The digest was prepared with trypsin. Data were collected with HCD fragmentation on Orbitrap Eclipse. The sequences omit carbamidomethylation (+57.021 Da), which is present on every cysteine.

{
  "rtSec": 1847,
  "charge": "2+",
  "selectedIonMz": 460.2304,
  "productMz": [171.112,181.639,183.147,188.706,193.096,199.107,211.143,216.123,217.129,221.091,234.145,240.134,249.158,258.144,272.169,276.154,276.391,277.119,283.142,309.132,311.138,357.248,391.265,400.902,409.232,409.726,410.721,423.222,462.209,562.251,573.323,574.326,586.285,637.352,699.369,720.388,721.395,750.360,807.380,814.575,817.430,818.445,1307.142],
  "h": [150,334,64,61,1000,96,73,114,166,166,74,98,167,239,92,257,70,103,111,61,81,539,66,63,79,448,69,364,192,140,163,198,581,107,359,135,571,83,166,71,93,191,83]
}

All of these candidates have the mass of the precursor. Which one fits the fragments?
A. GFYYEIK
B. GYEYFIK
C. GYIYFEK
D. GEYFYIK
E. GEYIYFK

Candidate C. Tally of matched b and y ions: 0 for A, 2 for B, 5 for C, 0 for D and 0 for E.

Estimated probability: 98%
Ions assigned:
a2 193.096
b2 221.091
y2-H2O 258.144
y2 276.154
y3 423.222
y4 586.285
y5 699.369